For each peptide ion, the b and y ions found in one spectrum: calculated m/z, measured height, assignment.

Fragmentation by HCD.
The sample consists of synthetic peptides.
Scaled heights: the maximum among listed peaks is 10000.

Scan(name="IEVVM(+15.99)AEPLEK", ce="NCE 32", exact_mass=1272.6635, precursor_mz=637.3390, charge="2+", ms2={147.113: (600, "y1"), 243.134: (10000, "b2"), 276.155: (800, "y2"), 342.202: (2700, "b3"), 389.239: (200, "y3"), 417.207: (900, "y7^2+"), 441.271: (300, "b4"), 466.742: (1300, "y8^2+"), 486.292: (6699, "y4"), 516.276: (200, "y9^2+"), 615.335: (800, "y5"), 686.372: (2300, "y6"), 833.407: (3301, "y7"), 932.476: (2100, "y8"), 1031.544: (1400, "y9"), 1160.587: (400, "y10")})

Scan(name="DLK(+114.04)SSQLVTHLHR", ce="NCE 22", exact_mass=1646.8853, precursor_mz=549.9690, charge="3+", ms2={175.119: (300, "y1"), 229.118: (900, "b2"), 312.178: (200, "y2"), 332.188: (300, "y5^2+"), 381.722: (200, "y6^2+"), 425.262: (300, "y3"), 438.264: (200, "y7^2+"), 443.735: (100, "b7^2+"), 471.256: (3201, "b3"), 493.269: (300, "b8^2+"), 502.293: (200, "y8^2+"), 545.809: (1300, "y9^2+"), 558.288: (300, "b4"), 562.321: (300, "y4"), 589.325: (10000, "y10^2+"), 612.323: (100, "b10^2+"), 663.369: (800, "y5"), 668.865: (100, "b11^2+"), 710.394: (5898, "y11^2+"), 737.394: (300, "b12^2+"), 762.437: (200, "y6"), 773.379: (200, "b6"), 886.463: (200, "b7")})

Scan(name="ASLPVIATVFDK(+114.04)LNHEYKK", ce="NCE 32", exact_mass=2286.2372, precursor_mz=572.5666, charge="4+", ms2={147.113: (2200, "y1"), 159.076: (1600, "b2"), 272.160: (500, "b3"), 275.208: (800, "y2"), 369.213: (500, "b4"), 438.271: (1300, "y3"), 468.282: (1200, "b5"), 479.249: (800, "y10^3+"), 567.314: (800, "y4"), 581.366: (800, "b6"), 587.322: (1801, "y8^2+"), 640.351: (400, "y15^3+"), 644.836: (3000, "y9^2+"), 672.702: (3301, "y16^3+"), 704.373: (1100, "y5"), 714.385: (400, "b18^3+"), 718.370: (9702, "y10^2+"), 767.904: (2900, "y11^2+"), 818.416: (6401, "y6"), 853.947: (7500, "y13^2+"), 910.489: (10000, "y14^2+"), 931.500: (1200, "y7"), 960.023: (2300, "y15^2+"), 1008.549: (800, "y16^2+"), 1173.637: (600, "y8"), 1288.664: (800, "y9"), 1435.733: (900, "y10")})

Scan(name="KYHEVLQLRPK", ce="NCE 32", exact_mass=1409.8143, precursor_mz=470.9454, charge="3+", ms2={147.113: (400, "y1"), 215.116: (200, "b3^2+"), 244.166: (1400, "y2"), 257.179: (300, "y4^2+"), 279.637: (1700, "b4^2+"), 292.166: (500, "b2"), 321.208: (500, "y5^2+"), 329.171: (2200, "b5^2+"), 377.750: (1300, "y6^2+"), 385.713: (1700, "b6^2+"), 400.267: (2100, "y3"), 427.285: (200, "y7^2+"), 429.224: (1600, "b3"), 449.743: (600, "b7^2+"), 491.806: (400, "y8^2+"), 513.351: (7998, "y4"), 558.267: (3101, "b4"), 560.335: (3799, "y9^2+"), 584.335: (400, "b9^2+"), 632.862: (300, "b10^2+"), 641.409: (10000, "y5"), 641.867: (2100, "y10^2+"), 657.336: (3301, "b5"), 754.493: (4800, "y6"), 770.420: (900, "b6"), 853.562: (1400, "y7"), 898.478: (100, "b7"), 982.604: (1500, "y8")})

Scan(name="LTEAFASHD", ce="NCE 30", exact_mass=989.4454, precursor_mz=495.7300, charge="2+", ms2={215.139: (6602, "b2"), 271.104: (6802, "y2"), 288.624: (900, "y5^2+"), 344.182: (800, "b3"), 358.136: (6001, "y3"), 388.664: (300, "y7^2+"), 415.219: (900, "b4"), 429.173: (5298, "y4"), 439.188: (800, "y8^2+"), 576.241: (6299, "y5"), 633.324: (200, "b6"), 647.278: (8398, "y6"), 776.321: (10000, "y7"), 877.369: (5400, "y8")})

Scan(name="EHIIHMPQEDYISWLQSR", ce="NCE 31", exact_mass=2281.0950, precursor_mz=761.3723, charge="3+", ms2={175.119: (1000, "y1"), 262.151: (500, "y2"), 267.109: (2600, "b2"), 315.672: (200, "b5^2+"), 380.193: (1700, "b3"), 381.192: (200, "b6^2+"), 390.210: (1200, "y3"), 493.277: (600, "b4"), 493.747: (600, "b8^2+"), 503.294: (2300, "y4"), 558.269: (500, "b9^2+"), 615.782: (3899, "b10^2+"), 630.336: (1600, "b5"), 689.373: (2700, "y5"), 697.314: (1400, "b11^2+"), 761.376: (7798, "b6"), 776.405: (10000, "y6"), 797.372: (500, "b13^2+"), 889.489: (3701, "y7"), 951.962: (200, "y15^2+"), 986.488: (200, "b8"), 1008.504: (200, "y16^2+"), 1052.552: (1600, "y8"), 1167.579: (1200, "y9"), 1230.557: (900, "b10"), 1296.622: (1000, "y10"), 1393.620: (500, "b11"), 1521.733: (800, "y12")})

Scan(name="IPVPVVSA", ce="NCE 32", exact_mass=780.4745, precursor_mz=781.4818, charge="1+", ms2={177.087: (400, "y2"), 211.144: (3201, "b2"), 276.155: (2200, "y3"), 310.213: (2200, "b3"), 375.224: (300, "y4"), 407.265: (1200, "b4"), 472.277: (10000, "y5"), 506.334: (1700, "b5"), 571.345: (400, "y6"), 605.402: (1300, "b6"), 668.398: (800, "y7"), 692.434: (200, "b7")})

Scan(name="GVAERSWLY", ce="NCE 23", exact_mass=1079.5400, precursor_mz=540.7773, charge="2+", ms2={157.097: (1801, "b2"), 182.081: (7998, "y1"), 228.134: (400, "b3"), 295.165: (2600, "y2"), 357.177: (100, "b4"), 393.698: (600, "b7^2+"), 450.240: (2400, "b8^2+"), 462.732: (900, "y7^2+"), 481.245: (100, "y3"), 513.278: (500, "b5"), 600.310: (400, "b6"), 724.378: (500, "y5"), 786.389: (4600, "b7"), 853.420: (1000, "y6"), 899.473: (10000, "b8"), 924.457: (5698, "y7")})

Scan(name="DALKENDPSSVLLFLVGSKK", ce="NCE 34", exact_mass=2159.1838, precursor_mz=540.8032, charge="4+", ms2={147.113: (1750, "y1"), 187.071: (5625, "b2"), 259.668: (1625, "y5^2+"), 260.166: (250, "y7^3+"), 275.208: (1125, "y2"), 300.155: (1125, "b3"), 316.211: (1000, "y6^2+"), 336.172: (500, "b6^2+"), 362.240: (1125, "y3"), 389.745: (1875, "y7^2+"), 393.685: (1125, "b7^2+"), 419.261: (9126, "y4"), 442.211: (500, "b8^2+"), 446.287: (1375, "y8^2+"), 458.950: (2876, "y13^3+"), 502.829: (2375, "y9^2+"), 518.330: (10000, "y5"), 552.363: (1250, "y10^2+"), 557.293: (1125, "b5"), 578.778: (375, "b11^2+"), 595.879: (3000, "y11^2+"), 621.019: (750, "y17^3+"), 631.414: (7124, "y6"), 635.320: (375, "b12^2+"), 639.395: (3374, "y12^2+"), 658.714: (1250, "y18^3+"), 671.336: (1750, "b6"), 687.921: (6626, "y13^2+"), 745.435: (750, "y14^2+"), 778.482: (8999, "y7"), 786.363: (6748, "b7"), 802.456: (250, "y15^2+"), 866.978: (500, "y16^2+"), 891.566: (5376, "y8"), 1004.650: (2625, "y9"), 1057.480: (250, "b10"), 1103.719: (375, "y10"), 1156.548: (250, "b11"), 1190.751: (500, "y11"), 1277.783: (375, "y12")})

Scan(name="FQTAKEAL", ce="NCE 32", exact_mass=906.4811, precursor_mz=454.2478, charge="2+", ms2={132.102: (6001, "y1"), 203.139: (2100, "y2"), 276.134: (9302, "b2"), 332.182: (700, "y3"), 353.182: (200, "b6^2+"), 377.182: (1100, "b3"), 380.714: (100, "y7^2+"), 388.701: (200, "b7^2+"), 448.219: (500, "b4"), 460.277: (6899, "y4"), 531.314: (3501, "y5"), 632.361: (10000, "y6"), 705.357: (1000, "b6"), 760.420: (700, "y7"), 776.394: (900, "b7")})